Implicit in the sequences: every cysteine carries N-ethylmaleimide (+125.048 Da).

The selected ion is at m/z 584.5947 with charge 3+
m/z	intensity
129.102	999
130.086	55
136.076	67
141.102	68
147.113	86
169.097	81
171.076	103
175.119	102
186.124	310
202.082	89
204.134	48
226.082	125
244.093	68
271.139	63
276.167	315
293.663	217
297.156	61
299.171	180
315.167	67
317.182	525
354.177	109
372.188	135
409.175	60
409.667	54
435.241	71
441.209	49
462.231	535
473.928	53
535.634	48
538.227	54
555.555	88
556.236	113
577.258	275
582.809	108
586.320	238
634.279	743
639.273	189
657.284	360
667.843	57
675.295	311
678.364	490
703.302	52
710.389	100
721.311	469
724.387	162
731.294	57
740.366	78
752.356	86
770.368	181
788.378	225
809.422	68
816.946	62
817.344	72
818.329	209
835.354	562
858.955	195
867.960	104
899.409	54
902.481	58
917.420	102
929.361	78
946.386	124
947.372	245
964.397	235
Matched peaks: 175.119 = y1 +R | 276.167 = y2 +T | 462.231 = y4 +GE | 577.258 = y5 +D | 634.279 = y6 +G | 721.311 = y7 +S | 835.354 = y8 +N | 964.397 = y9 +E | 372.188 = b2 +EK(+114.04) | 675.295 = b5 +SDT | 788.378 = b6 +I | 917.420 = b7 +E | 703.302 = y7-H2O | 817.344 = y8-H2O | 818.329 = y8-NH3 | 409.175 = y8-H2O++ | 409.667 = y8-NH3++ | 946.386 = y9-H2O | 947.372 = y9-NH3 | 354.177 = b2-H2O | 441.209 = b3-H2O | 556.236 = b4-H2O | 657.284 = b5-H2O | 770.368 = b6-H2O | 899.409 = b7-H2O | 202.082 = int. NS | 226.082 = int. EN-H2O | 244.093 = int. EN
Leading candidate: EK(+114.04)SDTIENSGDGETR - confident, 99%
Modified residues: a diglycine remnant of ubiquitin on K2 | Explained intensity: 53% | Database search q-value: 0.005 | Residues whose order the peaks leave open: E1-K2, S3-T5, G12-E13

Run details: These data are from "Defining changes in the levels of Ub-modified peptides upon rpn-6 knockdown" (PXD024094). The sample material stems from Caenorhabditis elegans. Proteolytic enzyme: trypsin. Acquisition details: instrument Q Exactive HF, fragmentation HCD.